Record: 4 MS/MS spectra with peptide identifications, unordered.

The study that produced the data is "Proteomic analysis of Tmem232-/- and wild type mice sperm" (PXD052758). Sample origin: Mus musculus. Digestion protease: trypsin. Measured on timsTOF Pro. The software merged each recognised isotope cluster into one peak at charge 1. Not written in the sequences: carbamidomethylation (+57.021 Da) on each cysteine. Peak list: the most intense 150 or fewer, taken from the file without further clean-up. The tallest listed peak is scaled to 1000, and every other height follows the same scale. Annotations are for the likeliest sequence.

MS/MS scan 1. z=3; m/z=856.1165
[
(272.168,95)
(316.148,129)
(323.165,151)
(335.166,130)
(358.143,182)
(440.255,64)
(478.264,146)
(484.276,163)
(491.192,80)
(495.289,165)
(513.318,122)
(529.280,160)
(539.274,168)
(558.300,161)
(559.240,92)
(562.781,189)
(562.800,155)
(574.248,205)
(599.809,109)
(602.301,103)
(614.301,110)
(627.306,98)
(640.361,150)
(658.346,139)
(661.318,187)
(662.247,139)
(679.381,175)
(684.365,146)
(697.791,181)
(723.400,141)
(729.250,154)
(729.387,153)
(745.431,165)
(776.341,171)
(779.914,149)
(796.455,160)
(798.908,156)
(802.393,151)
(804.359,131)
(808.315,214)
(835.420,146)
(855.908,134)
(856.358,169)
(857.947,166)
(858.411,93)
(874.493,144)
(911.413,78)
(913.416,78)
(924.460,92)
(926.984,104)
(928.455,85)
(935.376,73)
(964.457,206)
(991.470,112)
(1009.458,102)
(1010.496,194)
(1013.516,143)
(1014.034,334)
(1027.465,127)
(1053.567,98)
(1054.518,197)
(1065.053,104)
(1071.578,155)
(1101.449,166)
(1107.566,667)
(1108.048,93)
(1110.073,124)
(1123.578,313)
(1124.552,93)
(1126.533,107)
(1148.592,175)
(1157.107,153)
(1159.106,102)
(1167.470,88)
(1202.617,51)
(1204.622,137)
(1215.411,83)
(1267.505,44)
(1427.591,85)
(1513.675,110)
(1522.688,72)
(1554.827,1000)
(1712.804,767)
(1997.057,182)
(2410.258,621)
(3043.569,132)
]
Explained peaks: y2 = 272.168, y10 = 1071.578, y13^2 = 729.387, y14 = 1554.827, y15^2 = 835.420, y19^2 = 1013.516, y21^2 = 1107.566, y22^2 = 1157.107, y23 = 2410.258, b5 = 440.255, b7 = 640.361, b9 = 796.455, y10-H2O = 1053.567, y17-NH3^2 = 926.984, y22-NH3^2 = 1148.592, b8-H2O = 679.381, internal VTD = 316.148, internal PVSTV = 484.276
ID: VGPVSTVGVTDPKEEPTDASSLKPR
Assignment confidence: high

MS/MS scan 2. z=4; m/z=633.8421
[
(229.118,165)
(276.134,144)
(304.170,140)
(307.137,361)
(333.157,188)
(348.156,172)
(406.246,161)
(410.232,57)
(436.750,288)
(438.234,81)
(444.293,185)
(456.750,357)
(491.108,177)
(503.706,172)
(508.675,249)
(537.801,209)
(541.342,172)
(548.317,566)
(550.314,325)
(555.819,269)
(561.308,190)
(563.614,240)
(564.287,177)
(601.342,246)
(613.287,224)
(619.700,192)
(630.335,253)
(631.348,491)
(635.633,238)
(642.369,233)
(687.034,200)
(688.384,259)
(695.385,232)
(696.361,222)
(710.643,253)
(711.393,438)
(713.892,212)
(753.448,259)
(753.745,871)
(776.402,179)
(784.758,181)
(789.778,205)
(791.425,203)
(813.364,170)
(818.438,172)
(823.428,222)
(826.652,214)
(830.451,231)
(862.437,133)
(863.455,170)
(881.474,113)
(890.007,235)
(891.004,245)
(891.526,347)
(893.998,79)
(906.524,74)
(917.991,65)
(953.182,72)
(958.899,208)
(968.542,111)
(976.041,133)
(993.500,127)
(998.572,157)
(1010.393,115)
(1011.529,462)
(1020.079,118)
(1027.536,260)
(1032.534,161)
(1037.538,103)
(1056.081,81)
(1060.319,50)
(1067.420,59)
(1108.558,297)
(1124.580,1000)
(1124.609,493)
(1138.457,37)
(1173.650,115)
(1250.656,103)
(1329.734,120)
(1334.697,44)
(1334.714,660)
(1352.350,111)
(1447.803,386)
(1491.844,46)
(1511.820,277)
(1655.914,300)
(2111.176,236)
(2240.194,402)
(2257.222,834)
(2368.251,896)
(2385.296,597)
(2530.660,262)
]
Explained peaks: y18 = 2111.176, y18^2 = 1056.081, b5 = 550.314, b6^2 = 304.170, b9 = 1011.529, b10 = 1124.609, b13^2 = 711.393, y8-NH3 = 993.500, y12-NH3^2 = 696.361, y20-H2O^2 = 1173.650
ID: [Gln->pyro-Glu]-QGRPKGYQLLLPSTTNRQQAHR
Assignment confidence: fairly high

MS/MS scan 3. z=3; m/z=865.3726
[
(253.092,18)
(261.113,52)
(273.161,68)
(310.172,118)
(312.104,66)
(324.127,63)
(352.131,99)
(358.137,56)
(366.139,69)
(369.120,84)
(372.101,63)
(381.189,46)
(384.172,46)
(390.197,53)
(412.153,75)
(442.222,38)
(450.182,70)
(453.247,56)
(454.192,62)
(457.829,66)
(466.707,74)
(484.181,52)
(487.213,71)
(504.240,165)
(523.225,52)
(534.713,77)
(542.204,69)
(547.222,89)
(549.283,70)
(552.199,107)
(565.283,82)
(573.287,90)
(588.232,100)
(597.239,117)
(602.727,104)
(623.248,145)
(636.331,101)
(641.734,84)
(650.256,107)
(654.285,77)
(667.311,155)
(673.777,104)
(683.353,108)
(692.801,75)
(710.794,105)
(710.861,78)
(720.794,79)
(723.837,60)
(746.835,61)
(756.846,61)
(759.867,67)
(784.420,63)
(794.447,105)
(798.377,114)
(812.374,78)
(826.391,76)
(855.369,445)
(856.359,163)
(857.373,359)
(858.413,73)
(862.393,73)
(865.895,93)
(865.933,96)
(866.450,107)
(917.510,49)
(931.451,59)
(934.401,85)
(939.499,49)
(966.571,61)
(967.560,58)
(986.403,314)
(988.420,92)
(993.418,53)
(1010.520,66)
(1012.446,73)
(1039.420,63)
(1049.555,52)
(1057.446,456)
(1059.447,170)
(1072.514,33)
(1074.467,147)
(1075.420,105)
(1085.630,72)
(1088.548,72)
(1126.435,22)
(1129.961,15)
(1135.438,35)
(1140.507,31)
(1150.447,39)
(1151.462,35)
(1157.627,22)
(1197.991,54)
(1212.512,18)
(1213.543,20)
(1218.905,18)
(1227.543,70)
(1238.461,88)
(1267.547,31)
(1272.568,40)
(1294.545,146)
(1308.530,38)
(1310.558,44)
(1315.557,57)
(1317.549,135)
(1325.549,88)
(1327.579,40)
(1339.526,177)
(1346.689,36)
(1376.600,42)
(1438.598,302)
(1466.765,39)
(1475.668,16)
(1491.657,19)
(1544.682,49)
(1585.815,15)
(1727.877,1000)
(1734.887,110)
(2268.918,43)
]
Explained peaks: y3 = 390.197, y4 = 504.240, y5 = 667.311, y7 = 855.369, y8 = 986.403, y9 = 1057.446, y11 = 1213.543, y13 = 1327.579, b7 = 862.393, b10 = 1267.547, b13 = 1438.598, y4-NH3 = 487.213, y9-H2O = 1039.420, y13-NH3 = 1310.558, b6-CH4SO = 683.353, b7-CH4SO = 798.377, b13-H2O^2 = 710.794, internal GMY = 352.131, internal NQD = 358.137, internal M[Oxidation]VH = 384.172, internal TYM[Oxidation] = 412.153
ID: VTYM[Oxidation]VHDFEEGGGVAMGMYNQDK
Assignment confidence: fairly high

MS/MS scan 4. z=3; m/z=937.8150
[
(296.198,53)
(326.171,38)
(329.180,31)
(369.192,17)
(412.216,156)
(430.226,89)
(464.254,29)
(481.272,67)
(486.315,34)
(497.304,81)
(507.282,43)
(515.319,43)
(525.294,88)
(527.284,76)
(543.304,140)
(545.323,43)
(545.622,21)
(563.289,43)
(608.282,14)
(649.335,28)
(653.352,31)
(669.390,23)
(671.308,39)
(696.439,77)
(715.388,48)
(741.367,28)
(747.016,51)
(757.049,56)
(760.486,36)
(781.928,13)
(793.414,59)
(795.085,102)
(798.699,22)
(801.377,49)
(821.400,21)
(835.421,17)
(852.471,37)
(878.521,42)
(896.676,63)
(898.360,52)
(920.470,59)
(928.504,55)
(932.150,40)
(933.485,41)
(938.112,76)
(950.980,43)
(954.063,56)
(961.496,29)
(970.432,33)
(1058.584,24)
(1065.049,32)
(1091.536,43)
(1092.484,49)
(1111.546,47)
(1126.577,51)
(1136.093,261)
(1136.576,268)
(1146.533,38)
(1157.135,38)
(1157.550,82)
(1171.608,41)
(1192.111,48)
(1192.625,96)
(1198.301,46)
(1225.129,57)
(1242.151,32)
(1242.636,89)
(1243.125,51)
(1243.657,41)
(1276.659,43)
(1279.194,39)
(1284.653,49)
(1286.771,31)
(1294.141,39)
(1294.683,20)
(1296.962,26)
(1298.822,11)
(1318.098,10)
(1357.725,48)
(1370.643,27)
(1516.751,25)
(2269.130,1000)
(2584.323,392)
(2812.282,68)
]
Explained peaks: y13^2 = 801.377, y19 = 2269.130, y21^2 = 1242.151, y22 = 2584.323, b3 = 329.180, b4 = 430.226, b5 = 543.304, b21^2 = 1225.129, y19-NH3^2 = 1126.577, b4-H2O = 412.216, b5-H2O = 525.294, a5 = 515.319, prec-NH3^3 = 932.150
ID: NITTLPVNMLLSTTRPFFICETDK
Assignment confidence: fairly high